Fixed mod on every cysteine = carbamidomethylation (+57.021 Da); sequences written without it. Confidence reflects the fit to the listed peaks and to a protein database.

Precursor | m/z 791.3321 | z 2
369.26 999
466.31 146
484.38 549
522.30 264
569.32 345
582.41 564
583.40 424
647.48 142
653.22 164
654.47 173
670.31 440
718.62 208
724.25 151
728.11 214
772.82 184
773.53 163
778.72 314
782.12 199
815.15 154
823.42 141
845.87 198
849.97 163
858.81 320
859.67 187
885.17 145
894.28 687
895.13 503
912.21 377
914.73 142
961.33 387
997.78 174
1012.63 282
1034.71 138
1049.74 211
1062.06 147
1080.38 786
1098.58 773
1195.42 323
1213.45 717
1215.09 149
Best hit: [Gln->pyro-Glu]-QPS[Phospho]ASSSGFSVDPPR (unlikely, 30%); else [Gln->pyro-Glu]-QPSAS[Phospho]SSGFSVDPPR (unlikely, 30%); else [Gln->pyro-Glu]-QPSASS[Phospho]SGFSVDPPR (unlikely, 25%); else other (unlikely, 15%)
These differ only in where the modification sits.
Marked peaks (best match): y3 (369.26) | y4-H2O (466.31) | y4 (484.38) | y6-NH3 (653.22) | y6 (670.31) | precursor-H2O++ (782.12) | b9-H2O (894.28) | b9-H2O M+1 (895.13) | b9 (912.21) | y9 (961.33) | b11-H2O (1080.38) | b11 (1098.58) | b12-H2O (1195.42) | b12 (1213.45)

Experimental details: Sample details: organism: Chlamydomonas reinhardtii; material: cells; genotype: wild type; medium: photoautotrophic, nitrogen-deficient, air with 5% CO2. Digestion: trypsin. Run on LTQ Orbitrap. The fragment scans are low resolution (about ±0.5 m/z).